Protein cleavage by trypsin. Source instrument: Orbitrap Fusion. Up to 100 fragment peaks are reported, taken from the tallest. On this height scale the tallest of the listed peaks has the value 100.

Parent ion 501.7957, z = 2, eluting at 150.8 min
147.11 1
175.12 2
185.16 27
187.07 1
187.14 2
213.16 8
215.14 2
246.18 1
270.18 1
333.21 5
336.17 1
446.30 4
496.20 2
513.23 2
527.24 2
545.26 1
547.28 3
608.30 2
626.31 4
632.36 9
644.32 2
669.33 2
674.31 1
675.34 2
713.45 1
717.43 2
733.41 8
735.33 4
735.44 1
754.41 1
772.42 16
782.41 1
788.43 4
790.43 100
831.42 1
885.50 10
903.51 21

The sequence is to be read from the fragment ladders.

The precursor has m/z 501.7957 and charge 2+, which gives a neutral mass of 1001.577 Da.

Beginning at water plus a proton (19.018), read the y ions from the C-terminus:
y1 147.11: +128.09 = K
y2 246.18: +99.07 = V
y3 333.21: +87.03 = S
y4 446.30: +113.09 = L/I
y? 632.36: +186.06 = possibly W, or A + D, or E + G (order not shown)
y? 733.41: +101.05 = T
y? 790.43: +57.02 = G
y? 903.51: +113.08 = L/I
From: last y ion; to: whole peptide (MH+); difference: 99.07 = V

b series | from N-terminus | start H+ (1.007):
b2 213.16: +212.15 = possibly L/I + V (order not shown)
b3 270.18: +57.02 = G

The steps fix VLGT<186.06>LSVK, where a mass stands for residues that they leave open. Leu and Ile weigh the same, so both are written L.

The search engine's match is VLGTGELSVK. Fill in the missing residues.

GE accounts for the 186.06 gap (calc. 186.064).
Calculated mass 1001.576 Da; observed 1001.577 Da.

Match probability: 0.99
Fragment matches:
147.11	y1
185.16	a2
187.07	int. GE
213.16	b2
246.18	y2
270.18	b3
333.21	y3
446.30	y4
632.36	y6
733.41	y7
772.42	y8-H2O
790.43	y8
885.50	y9-H2O
903.51	y9